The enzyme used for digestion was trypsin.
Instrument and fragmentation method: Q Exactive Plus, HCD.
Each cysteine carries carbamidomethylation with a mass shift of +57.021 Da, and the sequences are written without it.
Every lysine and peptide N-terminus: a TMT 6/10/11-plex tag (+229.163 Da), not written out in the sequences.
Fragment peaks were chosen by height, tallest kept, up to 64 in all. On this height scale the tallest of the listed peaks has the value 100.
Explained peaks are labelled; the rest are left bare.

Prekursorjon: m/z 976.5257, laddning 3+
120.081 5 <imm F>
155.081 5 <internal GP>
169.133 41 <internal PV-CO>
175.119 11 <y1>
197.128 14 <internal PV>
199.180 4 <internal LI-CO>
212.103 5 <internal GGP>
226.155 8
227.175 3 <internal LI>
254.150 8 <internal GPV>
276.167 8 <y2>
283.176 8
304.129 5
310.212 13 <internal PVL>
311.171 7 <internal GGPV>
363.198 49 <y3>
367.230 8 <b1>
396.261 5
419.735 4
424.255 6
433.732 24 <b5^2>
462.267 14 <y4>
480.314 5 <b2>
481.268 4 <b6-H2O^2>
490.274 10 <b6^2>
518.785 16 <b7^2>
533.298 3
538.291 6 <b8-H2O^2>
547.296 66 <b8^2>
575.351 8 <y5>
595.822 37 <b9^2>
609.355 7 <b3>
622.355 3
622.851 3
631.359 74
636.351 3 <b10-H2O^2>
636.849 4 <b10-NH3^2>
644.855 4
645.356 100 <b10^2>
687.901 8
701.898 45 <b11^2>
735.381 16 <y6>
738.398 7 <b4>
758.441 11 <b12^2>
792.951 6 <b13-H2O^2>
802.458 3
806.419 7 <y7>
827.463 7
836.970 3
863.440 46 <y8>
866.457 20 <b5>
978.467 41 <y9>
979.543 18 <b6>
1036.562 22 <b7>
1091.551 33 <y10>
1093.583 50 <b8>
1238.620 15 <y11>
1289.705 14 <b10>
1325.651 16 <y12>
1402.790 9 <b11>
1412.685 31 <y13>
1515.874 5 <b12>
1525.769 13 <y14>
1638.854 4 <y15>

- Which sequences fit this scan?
  HLEEQLGGPVLISSFLDGACLVSTR (prob. 99%)